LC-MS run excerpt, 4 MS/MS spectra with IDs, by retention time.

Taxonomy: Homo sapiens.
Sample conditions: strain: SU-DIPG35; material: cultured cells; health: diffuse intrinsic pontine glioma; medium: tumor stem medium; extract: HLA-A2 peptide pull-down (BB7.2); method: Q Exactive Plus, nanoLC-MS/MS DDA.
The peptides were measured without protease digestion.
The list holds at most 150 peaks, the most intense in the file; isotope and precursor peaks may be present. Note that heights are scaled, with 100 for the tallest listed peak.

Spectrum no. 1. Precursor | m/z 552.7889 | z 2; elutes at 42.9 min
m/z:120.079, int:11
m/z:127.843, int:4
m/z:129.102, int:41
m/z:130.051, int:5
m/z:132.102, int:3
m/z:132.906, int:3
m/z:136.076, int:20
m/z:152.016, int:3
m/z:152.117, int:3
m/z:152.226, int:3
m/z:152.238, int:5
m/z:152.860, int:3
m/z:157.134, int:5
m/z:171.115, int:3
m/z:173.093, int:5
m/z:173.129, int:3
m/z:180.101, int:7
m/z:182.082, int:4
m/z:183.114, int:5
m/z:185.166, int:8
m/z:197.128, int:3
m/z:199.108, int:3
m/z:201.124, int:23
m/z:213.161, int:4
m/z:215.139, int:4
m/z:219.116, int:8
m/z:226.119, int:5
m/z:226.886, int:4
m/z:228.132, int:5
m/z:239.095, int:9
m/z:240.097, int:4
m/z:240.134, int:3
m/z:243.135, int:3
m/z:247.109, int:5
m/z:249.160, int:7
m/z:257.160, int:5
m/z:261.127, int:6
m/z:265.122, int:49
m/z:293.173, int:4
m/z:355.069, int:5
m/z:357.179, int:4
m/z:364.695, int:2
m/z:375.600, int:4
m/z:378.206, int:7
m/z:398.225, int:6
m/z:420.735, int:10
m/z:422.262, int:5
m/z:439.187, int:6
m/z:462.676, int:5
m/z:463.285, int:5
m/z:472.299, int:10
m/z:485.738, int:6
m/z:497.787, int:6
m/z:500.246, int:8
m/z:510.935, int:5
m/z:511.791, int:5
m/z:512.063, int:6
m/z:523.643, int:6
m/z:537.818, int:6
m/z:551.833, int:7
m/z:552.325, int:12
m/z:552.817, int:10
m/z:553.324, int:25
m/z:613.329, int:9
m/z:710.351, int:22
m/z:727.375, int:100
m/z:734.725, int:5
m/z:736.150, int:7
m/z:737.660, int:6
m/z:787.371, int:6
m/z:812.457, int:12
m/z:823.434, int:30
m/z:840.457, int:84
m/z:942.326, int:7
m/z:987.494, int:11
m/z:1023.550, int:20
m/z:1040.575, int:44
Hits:
1) KQQDLNIM(ox)V: very high, 99%
Peak labels:
201.124 → y2-64
228.132 → LN internal
240.134 → b2-17
247.109 → y2-18
257.160 → b2
261.127 → IM(ox) internal
265.122 → y2
357.179 → QDL internal
378.206 → y3
420.735 → b7^2
485.738 → b8-17^2
500.246 → b4
613.329 → b5
710.351 → b6-17
727.375 → b6
823.434 → b7-17
840.457 → b7
987.494 → b8

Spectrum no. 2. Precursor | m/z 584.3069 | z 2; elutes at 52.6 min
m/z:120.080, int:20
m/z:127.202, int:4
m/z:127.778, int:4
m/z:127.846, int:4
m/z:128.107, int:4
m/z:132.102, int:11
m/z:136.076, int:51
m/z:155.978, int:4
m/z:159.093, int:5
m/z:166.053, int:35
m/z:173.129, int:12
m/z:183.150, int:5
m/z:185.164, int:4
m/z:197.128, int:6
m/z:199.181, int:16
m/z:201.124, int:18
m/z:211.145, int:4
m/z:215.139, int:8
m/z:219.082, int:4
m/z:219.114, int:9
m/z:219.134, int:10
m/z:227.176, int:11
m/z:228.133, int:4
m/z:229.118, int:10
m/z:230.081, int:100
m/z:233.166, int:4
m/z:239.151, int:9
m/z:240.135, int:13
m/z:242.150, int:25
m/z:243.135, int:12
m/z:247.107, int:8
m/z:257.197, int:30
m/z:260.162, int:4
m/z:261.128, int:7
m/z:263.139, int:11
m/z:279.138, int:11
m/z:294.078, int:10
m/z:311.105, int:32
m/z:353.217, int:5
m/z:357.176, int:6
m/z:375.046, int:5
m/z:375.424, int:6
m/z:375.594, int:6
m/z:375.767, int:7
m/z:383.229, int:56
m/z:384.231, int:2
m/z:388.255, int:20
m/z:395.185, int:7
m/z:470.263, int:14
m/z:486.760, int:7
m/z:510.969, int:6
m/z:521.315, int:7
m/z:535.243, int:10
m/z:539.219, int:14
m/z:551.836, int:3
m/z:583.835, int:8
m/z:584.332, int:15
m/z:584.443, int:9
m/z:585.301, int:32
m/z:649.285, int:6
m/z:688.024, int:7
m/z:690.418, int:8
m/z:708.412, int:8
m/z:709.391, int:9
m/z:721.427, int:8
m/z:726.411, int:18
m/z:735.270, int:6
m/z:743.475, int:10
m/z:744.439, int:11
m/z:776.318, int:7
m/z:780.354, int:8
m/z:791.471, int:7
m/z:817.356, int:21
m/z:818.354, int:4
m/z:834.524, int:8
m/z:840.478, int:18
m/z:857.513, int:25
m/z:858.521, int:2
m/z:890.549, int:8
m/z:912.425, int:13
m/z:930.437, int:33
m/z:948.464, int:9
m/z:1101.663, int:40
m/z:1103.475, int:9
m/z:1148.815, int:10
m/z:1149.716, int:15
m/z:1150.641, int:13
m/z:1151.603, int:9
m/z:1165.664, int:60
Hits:
1) YM(ox)LDLQKQL: very high, 99%
Peak labels:
132.102 → y1
136.076 → immonium Y
242.150 → y2-18
243.135 → y2-17
247.107 → b2-64
260.162 → y2
311.105 → b2
357.176 → DLQ internal
388.255 → y3
470.263 → LDLQ internal
539.219 → b4
726.411 → y6-18
744.439 → y6
780.354 → b6
840.478 → y7-17
857.513 → y7
858.521 → y7+i

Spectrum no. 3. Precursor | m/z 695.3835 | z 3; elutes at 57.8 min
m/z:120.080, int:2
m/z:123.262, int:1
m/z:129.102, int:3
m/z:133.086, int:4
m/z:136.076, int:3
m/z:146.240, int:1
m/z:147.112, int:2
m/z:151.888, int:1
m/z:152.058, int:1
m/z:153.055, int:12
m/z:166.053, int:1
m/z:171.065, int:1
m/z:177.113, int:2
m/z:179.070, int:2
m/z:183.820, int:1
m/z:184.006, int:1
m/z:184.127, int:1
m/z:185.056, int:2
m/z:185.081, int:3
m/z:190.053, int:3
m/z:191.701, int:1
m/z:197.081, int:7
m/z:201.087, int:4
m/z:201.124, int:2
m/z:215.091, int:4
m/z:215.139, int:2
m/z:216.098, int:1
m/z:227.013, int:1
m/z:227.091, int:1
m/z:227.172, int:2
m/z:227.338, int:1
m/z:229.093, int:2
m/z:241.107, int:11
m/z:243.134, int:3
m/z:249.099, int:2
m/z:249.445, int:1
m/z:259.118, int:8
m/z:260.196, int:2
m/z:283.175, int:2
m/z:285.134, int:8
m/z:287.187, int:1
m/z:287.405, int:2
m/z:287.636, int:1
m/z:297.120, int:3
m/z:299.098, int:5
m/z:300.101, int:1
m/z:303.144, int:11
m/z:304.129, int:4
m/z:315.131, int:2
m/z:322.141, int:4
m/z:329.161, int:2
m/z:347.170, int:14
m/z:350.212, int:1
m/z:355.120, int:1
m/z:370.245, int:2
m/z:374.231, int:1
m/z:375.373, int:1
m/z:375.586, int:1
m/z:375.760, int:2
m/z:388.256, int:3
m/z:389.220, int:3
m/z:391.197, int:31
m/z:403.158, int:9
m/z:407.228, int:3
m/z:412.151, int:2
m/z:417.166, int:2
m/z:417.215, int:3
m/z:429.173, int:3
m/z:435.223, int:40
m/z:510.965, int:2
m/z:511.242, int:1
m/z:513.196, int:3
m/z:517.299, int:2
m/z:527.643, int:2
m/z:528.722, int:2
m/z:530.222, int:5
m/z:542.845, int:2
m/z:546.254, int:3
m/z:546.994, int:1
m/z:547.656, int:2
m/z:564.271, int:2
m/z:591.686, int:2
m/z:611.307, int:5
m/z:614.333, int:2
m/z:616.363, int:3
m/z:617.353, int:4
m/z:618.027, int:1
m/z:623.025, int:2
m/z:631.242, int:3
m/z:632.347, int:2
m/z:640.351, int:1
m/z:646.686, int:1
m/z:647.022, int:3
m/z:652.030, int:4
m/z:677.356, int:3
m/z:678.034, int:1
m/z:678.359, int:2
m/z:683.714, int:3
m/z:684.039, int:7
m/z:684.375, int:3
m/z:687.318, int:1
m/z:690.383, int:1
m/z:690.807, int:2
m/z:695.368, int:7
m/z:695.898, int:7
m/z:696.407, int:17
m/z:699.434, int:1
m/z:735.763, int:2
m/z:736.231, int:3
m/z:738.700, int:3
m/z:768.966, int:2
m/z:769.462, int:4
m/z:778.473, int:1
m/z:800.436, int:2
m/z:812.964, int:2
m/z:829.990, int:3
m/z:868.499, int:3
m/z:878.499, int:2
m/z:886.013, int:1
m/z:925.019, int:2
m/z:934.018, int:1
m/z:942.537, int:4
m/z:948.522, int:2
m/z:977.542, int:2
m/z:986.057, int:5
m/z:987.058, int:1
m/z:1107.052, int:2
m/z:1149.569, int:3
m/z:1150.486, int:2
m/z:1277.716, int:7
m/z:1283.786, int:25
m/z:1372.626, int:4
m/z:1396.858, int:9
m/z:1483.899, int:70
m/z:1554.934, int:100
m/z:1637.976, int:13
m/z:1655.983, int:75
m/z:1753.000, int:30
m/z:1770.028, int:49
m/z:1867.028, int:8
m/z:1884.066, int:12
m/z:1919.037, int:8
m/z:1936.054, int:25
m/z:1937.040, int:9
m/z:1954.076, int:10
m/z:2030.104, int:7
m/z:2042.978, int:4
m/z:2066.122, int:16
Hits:
1) (ac)-ASNNTASIAQARKLVEQLK: very high, 99%
Peak labels:
129.102 → y1-18
147.112 → y1
201.087 → b2
201.124 → SI internal
216.098 → NT internal
229.093 → NN internal
260.196 → y2
297.120 → b3-18
315.131 → b3
370.245 → y3-18
388.256 → y3
412.151 → b4-17
429.173 → b4
513.196 → b5-17
517.299 → y4
530.222 → b5
542.845 → y9^2
616.363 → y5
768.966 → y14-18^2
769.462 → y14-17^2
934.018 → y17-17^2
942.537 → y17^2
977.542 → y18-17^2
986.057 → y18^2
1283.786 → y11
1396.858 → y12
1483.899 → y13
1554.934 → y14
1637.976 → y15-18
1655.983 → y15
1753.000 → y16-17
1770.028 → y16
1867.028 → y17-17
1884.066 → y17
1954.076 → y18-17

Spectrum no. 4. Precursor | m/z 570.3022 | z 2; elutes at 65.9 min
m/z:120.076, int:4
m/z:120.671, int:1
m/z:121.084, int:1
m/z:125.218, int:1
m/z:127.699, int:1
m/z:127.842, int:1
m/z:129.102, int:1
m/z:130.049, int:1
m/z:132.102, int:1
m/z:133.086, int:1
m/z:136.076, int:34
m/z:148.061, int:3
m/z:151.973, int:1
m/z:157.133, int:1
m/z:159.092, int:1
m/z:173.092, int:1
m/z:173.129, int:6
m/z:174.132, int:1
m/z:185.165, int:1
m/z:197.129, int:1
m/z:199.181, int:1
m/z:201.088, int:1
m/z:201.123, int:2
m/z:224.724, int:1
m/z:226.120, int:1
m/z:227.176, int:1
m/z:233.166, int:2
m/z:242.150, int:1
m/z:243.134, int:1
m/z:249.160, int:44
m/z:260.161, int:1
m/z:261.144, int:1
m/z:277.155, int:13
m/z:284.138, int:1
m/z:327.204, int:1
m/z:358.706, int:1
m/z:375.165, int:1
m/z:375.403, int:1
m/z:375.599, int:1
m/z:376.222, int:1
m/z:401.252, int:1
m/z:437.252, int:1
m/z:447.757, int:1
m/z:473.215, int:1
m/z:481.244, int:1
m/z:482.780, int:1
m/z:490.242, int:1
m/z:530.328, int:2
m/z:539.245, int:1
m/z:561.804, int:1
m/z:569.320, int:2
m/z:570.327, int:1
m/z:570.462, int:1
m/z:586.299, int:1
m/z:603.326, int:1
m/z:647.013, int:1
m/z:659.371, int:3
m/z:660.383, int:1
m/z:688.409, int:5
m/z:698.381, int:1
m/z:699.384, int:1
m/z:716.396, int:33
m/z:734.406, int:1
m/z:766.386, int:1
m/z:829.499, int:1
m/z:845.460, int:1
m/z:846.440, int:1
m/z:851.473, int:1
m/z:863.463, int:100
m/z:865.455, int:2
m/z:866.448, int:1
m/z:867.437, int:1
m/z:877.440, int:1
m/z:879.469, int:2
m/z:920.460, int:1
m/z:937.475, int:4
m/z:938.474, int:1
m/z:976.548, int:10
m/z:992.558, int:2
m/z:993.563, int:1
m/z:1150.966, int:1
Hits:
1) YLFGERLLE: very high, 99%
Peak labels:
130.049 → y1-18
136.076 → immonium Y
148.061 → y1
199.181 → LL-28 internal
227.176 → LL internal
243.134 → y2-18
249.160 → a2
261.144 → y2
277.155 → b2
481.244 → b4
490.242 → FGER internal
530.328 → y4
659.371 → y5
698.381 → y6-18
699.384 → y6-18+i
716.396 → y6
766.386 → b6
845.460 → y7-18
846.440 → y7-17
851.473 → a7
863.463 → y7
879.469 → b7
976.548 → y8
992.558 → b8
993.563 → b8+i